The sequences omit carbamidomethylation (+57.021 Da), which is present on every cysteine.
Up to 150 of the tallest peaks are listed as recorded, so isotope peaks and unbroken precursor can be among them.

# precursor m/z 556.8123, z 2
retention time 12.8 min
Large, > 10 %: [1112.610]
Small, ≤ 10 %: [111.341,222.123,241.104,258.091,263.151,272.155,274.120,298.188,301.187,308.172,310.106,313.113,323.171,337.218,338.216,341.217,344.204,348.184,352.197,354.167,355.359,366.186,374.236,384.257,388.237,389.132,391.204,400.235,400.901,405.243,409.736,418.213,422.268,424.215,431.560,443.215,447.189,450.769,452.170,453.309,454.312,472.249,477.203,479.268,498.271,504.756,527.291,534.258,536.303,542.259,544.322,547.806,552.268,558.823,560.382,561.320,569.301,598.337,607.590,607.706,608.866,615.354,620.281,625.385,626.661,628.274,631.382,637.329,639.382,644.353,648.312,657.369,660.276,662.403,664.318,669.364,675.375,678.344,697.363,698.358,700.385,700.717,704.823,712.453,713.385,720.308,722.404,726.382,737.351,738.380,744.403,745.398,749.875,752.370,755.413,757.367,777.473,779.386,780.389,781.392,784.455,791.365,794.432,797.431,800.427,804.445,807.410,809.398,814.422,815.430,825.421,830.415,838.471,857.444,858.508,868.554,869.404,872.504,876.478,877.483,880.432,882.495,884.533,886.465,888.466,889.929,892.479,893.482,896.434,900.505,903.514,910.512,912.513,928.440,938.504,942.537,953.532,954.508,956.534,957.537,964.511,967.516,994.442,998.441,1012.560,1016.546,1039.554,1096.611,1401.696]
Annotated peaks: b2 (298.19); b3-NH3 (352.20); b4 (498.27); y4-NH3 (527.29); y4 (544.32); prec-H2O(2+) (547.81); b5-NH3 (552.27); b5 (569.30); y5-NH3 (598.34); y5 (615.35); a6 (669.36); b6 (697.36); y6-H2O (726.38); y6 (744.40); y7-H2O (797.43); b7-H2O (807.41); y7 (815.43); b7 (825.42); a8 (910.51); b8 (938.50); y8-H2O (953.53); y8-NH3 (954.51); prec (1112.61)
Putative peptide: (fo)-LRAEAQQLR 0.85; alternatively something else 0.15
Chemical formula: C46H81N17O15
Mass error: +0.2 ppm
Matched intensity: 68%
Protein match: Hsp90 co-chaperone Cdc37 (Cdc37, Q61081)
Position in protein: 85-93
Species: Mus musculus
Measured neutral mass: 1111.610 Da
Order not fixed by the main ion series: L1-R2

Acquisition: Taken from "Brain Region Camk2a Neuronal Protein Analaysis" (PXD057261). Biological source: Mus musculus. Conditions of this sample: extract: BONCAT-labelled protein enrichment (DBCO beads). The enzyme used for digestion was trypsin. MS/MS acquired on timsTOF Pro.